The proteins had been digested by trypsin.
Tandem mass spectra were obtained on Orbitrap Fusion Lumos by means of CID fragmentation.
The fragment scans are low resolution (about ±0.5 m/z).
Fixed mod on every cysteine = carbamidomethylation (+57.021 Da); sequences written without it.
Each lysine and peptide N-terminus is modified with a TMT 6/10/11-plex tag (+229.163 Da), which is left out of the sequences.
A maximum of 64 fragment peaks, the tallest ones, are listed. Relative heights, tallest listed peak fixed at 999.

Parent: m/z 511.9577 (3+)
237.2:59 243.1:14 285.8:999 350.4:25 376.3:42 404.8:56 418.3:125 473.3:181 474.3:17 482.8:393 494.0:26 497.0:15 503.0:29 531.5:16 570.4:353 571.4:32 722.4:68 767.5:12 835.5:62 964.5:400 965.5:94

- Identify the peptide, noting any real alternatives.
  1) SFEELEPPK, 99%

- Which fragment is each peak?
  y_1+ = 376.3 | y_2+ = 473.3 | y_2++ = 237.2 | y_3+ = 570.4 | y_3++ = 285.8 | y_4++ = 350.4 | b_4+ = 722.4 | b_5+ = 835.5 | b_5++ = 418.3 | b_6+ = 964.5 | b_6++ = 482.8 | y_2+ iso1 = 474.3 | y_3+ iso1 = 571.4 | b_6+ iso1 = 965.5

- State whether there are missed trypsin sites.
  Zero.

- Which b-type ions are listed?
  b4, b5 and b6.

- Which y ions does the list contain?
  y1, y2, y3 and y4.

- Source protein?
  Phosphorylase b kinase regulatory subunit beta (PHKB, Q93100), residues 684 to 692.